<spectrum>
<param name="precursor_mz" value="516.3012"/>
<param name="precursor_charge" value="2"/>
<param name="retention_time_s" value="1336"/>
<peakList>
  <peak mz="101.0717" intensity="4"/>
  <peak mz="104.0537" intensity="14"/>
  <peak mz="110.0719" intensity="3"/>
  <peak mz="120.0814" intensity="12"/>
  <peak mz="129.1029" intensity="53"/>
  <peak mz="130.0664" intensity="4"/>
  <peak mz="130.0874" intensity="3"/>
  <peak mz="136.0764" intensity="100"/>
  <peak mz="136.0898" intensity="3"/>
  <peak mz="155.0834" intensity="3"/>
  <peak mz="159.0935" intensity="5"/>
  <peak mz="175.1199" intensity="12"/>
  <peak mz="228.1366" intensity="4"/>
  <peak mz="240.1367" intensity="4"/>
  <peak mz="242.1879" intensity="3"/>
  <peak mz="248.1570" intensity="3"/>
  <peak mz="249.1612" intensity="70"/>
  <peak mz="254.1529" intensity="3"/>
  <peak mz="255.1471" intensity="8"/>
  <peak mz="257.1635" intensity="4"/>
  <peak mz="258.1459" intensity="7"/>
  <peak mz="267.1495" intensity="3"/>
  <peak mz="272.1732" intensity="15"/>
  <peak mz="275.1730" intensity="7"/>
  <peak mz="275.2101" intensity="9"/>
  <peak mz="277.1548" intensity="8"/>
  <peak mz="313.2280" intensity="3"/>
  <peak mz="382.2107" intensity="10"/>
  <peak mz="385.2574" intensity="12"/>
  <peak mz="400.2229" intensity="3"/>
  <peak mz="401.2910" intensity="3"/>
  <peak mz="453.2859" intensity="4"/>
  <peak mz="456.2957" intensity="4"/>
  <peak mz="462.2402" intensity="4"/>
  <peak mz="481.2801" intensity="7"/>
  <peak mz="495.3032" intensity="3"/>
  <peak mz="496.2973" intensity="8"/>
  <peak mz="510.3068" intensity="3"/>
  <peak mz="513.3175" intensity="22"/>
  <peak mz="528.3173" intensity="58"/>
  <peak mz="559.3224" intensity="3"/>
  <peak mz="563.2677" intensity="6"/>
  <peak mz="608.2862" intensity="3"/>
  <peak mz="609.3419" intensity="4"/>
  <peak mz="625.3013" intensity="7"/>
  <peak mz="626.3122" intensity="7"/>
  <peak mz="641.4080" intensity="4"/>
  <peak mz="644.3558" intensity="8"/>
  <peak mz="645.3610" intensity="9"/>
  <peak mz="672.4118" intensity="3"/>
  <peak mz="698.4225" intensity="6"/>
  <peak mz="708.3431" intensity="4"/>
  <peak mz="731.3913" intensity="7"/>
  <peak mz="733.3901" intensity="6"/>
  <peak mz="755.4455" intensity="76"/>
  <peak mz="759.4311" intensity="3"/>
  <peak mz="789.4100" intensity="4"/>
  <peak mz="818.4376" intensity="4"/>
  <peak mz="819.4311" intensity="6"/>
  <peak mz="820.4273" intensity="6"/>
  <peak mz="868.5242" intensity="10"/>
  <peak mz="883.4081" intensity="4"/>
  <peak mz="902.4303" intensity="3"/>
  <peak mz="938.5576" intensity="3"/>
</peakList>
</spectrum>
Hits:
1. YLGGLPGVQK - almost certain
Formula: C48H78N12O13 | Share of listed intensity explained: 61% | Backbone bonds with an ion: 6 of 9 | Source protein: FAD-binding oxidoreductase (C3Y92_05360, A0A4P6HLB4) | Residues: 328-337 | Measured neutral mass: 1030.588 Da | Stretches of unproven order: P6-V8, Q9-K10
Assigned peaks: Y immonium 136.0764; y8 755.4455; a2 249.1612; y5 528.3173; y1-H2O 129.1029; y9 868.5242; internal PGVQ 382.2107; b2 277.1548; y2 275.1730; y2-NH3 258.1459; y7 698.4225; internal VQ 228.1366; Q immonium 101.0717; y6 641.4080; y2-H2O 257.1635; internal PGV 254.1529; y1-NH3 130.0874; internal PG 155.0834

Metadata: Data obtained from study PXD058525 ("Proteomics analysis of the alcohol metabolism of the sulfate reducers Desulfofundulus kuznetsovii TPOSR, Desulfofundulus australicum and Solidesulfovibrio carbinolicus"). Sample details: material: cells; genotype: wild type; treatment: electron donor: ethanol; dose: 20 mM; medium: sulfate basal medium with cobalt and vitamin B12; time: mid-exponential phase. Enzyme used for proteolysis: trypsin. For these measurements the instrument was Orbitrap Exploris 480 and fragmentation was done by HCD.